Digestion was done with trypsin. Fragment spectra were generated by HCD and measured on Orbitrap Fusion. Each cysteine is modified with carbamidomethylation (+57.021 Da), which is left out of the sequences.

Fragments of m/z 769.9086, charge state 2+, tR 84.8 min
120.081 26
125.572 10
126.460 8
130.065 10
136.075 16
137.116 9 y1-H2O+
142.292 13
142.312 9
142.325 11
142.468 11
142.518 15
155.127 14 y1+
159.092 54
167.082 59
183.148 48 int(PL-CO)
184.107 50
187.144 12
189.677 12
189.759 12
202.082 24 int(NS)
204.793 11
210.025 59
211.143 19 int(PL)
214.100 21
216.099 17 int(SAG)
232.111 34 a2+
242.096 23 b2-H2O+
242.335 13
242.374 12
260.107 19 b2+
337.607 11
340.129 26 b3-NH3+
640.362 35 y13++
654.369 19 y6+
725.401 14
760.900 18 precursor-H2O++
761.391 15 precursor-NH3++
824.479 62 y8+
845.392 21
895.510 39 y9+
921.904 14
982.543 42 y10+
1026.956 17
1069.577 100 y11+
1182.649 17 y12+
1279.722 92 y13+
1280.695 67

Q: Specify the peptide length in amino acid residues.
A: The peptide has 15 residues.

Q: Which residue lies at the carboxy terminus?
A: Lysine (K).

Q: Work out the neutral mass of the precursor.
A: The calculation (m/z − 1.00728) × 2 returns 1537.803 Da.

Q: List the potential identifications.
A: QMPLSSAGLQNSVAK[Label:13C(6)15N(2)] (almost certain, 99%)

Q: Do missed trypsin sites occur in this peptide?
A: No site was missed.

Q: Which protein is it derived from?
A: MAP7 domain-containing protein 3 (MAP7D3, Q8IWC1), residues 199 to 213.